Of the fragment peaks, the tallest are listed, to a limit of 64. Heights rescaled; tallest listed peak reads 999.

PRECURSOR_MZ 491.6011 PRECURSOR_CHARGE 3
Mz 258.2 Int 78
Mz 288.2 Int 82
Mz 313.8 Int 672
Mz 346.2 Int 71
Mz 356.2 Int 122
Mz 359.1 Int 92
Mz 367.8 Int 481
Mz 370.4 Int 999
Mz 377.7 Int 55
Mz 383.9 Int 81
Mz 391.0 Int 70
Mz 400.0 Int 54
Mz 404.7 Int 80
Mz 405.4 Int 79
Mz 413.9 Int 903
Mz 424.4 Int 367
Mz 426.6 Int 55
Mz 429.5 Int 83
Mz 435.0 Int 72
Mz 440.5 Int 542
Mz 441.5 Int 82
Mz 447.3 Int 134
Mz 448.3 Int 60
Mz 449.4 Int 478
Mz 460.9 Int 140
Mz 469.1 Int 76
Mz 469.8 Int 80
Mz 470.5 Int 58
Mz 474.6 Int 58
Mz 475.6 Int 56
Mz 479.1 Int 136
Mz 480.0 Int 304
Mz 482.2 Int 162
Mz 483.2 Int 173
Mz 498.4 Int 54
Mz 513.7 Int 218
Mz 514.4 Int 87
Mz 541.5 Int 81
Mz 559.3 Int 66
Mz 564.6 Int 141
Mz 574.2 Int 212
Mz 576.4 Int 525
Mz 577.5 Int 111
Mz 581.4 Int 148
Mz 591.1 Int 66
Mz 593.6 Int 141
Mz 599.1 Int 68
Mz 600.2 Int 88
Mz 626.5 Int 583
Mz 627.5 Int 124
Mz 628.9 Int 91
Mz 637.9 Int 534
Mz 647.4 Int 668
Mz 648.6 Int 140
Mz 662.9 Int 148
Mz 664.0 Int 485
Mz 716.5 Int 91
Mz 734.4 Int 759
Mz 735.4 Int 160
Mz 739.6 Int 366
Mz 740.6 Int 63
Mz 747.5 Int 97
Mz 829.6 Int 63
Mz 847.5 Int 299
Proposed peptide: MRPLQISAETAQK
Probability: 99%
Cleavages seen: 10 of 12; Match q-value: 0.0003; Protein match: Uncharacterized protein YycC (yycC, P37481); Position in protein: 1-13; Species: Bacillus subtilis; Precursor neutral mass: 1471.781 Da
Matched peaks: 258.2 (y2-NH3); 288.2 (b2); 313.8 (b5++); 346.2 (y3); 367.8 (y7++); 370.4 (b6++); 413.9 (b7++); 424.4 (y8++); 440.5 (b8-H2O++); 447.3 (y4); 449.4 (b8++); 498.4 (b4); 559.3 (y5-NH3); 564.6 (b10++); 576.4 (y5); 577.5 (y5 iso1); 593.6 (y11++); 600.2 (b11++); 626.5 (b5); 627.5 (b5 iso1); 647.4 (y6); 648.6 (y6 iso1); 664.0 (b12++); 716.5 (y7-H2O); 734.4 (y7); 735.4 (y7 iso1); 739.6 (b6); 740.6 (b6 iso1); 847.5 (y8)

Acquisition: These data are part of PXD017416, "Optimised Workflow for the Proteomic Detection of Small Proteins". The material is from Bacillus subtilis subsp. subtilis str. 168. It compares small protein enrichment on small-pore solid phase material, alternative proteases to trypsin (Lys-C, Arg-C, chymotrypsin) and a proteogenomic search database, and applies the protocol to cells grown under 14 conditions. Experimental condition: strain: 168 trp+; material: cells (intracellular proteins); extract: Lys-C digest; method: LTQ Orbitrap Elite, CID. The proteins underwent trypsin digestion. Fragmentation technique: CID. Fragment masses are of low resolution, good to about 0.5 m/z.